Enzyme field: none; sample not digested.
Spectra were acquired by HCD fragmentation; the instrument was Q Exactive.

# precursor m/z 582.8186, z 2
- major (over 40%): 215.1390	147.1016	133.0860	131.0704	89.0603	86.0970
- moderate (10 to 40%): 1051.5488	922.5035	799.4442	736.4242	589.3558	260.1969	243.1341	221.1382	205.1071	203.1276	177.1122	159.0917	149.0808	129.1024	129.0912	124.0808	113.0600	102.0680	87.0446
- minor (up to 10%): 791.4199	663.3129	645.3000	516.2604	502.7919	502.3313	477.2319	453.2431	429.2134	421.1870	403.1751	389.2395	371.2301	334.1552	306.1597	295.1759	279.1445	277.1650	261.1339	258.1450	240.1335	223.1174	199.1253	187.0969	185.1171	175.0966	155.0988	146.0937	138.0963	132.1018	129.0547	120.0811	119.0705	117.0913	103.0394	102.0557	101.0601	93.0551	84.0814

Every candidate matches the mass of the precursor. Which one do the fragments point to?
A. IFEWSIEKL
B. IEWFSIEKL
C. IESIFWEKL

(B)

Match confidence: confident, 99%
Fragment annotation: 84.08 [immonium K-NH3], 86.10 [immonium L/I], 102.06 [immonium E], 120.08 [immonium F], 132.10 [y1], 159.09 [immonium W], 215.14 [a2], 243.13 [b2], 260.20 [y2], 371.23 [y3-H2O], 389.24 [y3], 403.18 [internal-WFS-H2O], 421.19 [internal-WFS], 429.21 [b3], 453.24 [y7-NH3 2+], 477.23 [internal-FSIE], 589.36 [y5], 645.30 [b5-H2O], 663.31 [b5], 736.42 [y6], 922.50 [y7], 1051.55 [y8]